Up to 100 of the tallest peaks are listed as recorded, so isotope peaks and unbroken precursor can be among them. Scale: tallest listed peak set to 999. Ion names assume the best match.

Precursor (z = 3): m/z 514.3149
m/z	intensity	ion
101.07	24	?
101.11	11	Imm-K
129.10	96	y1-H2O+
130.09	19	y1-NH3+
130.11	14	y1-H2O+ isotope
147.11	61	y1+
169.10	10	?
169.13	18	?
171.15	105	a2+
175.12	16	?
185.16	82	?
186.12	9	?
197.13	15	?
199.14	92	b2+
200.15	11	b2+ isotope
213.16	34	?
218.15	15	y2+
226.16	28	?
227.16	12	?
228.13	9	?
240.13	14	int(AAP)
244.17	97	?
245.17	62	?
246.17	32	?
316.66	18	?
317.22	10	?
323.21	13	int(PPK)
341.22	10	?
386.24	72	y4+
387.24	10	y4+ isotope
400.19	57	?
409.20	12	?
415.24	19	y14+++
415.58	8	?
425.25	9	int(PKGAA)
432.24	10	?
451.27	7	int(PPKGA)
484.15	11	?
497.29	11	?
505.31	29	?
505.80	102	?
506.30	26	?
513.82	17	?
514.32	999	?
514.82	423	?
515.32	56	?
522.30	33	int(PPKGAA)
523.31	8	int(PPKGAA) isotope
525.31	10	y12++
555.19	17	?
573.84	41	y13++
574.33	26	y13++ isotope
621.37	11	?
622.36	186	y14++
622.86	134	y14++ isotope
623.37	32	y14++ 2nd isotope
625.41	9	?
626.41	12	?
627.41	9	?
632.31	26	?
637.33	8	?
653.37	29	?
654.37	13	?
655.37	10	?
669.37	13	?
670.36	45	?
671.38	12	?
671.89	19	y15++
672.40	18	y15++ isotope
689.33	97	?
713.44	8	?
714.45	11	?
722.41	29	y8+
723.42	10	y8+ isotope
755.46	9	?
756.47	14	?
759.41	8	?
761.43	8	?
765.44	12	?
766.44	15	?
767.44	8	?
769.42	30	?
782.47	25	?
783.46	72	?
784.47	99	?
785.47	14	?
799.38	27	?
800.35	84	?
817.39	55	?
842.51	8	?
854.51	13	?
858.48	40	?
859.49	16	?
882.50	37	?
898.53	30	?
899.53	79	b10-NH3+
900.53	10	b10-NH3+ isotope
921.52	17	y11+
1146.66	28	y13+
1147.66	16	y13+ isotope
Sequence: VVVPPKGAAPS(-18.01)AVPAAK
Match confidence: likely
Other possibilities: nothing close

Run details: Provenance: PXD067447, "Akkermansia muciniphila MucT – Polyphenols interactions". The sample derives from Akkermansia muciniphila ATCC BAA-835. Cell pellets lysed by sonication in Tris buffer, proteins reduced, alkylated and trypsin digested; peptides analysed by nanoLC-MS/MS on an nLC1000 with an Orbitrap Exploris 480. Conditions of this sample: strain: MucT (ATCC BAA-835); material: cells; medium: basal medium; treatment: vehicle control; time: 21 h. Digestion protease: trypsin. Spectra from Orbitrap Exploris 480, fragmentation method HCD.